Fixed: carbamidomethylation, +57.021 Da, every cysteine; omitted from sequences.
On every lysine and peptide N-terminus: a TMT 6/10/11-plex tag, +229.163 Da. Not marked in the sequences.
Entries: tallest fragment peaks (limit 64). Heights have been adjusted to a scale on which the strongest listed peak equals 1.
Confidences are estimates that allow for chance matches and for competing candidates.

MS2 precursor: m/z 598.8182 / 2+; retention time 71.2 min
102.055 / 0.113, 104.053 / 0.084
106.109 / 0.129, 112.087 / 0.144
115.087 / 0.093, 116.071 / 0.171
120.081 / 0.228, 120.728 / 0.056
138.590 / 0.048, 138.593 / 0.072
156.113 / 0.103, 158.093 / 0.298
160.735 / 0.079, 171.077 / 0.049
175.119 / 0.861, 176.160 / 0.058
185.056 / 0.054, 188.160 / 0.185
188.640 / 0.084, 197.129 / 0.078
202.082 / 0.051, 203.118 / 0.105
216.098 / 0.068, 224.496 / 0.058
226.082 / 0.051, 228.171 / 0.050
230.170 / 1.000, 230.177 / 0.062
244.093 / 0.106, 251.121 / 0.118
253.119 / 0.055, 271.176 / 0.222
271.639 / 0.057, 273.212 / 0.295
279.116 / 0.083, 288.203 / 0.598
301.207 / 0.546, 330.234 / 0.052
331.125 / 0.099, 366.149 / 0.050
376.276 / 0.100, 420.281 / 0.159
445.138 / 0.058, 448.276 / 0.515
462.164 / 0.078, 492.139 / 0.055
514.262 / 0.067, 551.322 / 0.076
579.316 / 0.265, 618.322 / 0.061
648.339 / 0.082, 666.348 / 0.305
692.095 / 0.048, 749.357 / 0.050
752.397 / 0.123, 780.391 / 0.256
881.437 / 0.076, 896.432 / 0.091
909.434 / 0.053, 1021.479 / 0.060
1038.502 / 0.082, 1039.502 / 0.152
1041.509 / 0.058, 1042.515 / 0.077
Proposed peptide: AFMSNELR (almost certain, 99%)
Mods: only the fixed ones
Formula: C49[13C]4H86N13[15N]O15S
Monoisotopic mass: 1195.6222 Da
Error: -0.3 ppm
Matched intensity: 75%
Explained peaks:
175.119 y_1
288.203 y_2
618.322 y_5
749.357 y_6
896.432 y_7
301.207 b_1
448.276 b_2
579.316 b_3
666.348 b_4
780.391 b_5
909.434 b_6
158.093 y_1-NH3
271.176 y_2-NH3
514.262 y_4-NH3
648.339 b_4-H2O
273.212 a_1
420.281 a_2
551.322 a_3
752.397 a_5
881.437 a_6
202.082 int SN
216.098 int NE-CO
226.082 int NE-H2O
244.093 int NE
251.121 int FM-CO
279.116 int FM
331.125 int SNE
366.149 int FMS
462.164 int MSNE
102.055 immonium E
104.053 immonium M
112.087 immonium R-NH3
120.081 immonium F
230.170 intact tag

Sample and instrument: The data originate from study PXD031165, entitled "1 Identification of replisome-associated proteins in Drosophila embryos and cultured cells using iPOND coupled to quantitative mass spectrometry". Derived from Drosophila melanogaster. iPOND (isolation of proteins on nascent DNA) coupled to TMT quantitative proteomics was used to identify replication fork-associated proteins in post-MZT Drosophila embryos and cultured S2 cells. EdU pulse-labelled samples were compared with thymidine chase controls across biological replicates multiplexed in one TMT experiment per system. Recorded for this sample: material: whole embryos; time: 3-5 h after egg laying (post-MZT); extract: iPOND streptavidin pull-down of EdU-labelled nascent chromatin; multiplexed conditions: EdU pulse and thymidine chase replicates. Digestion protease: trypsin. Fragmentation technique: HCD.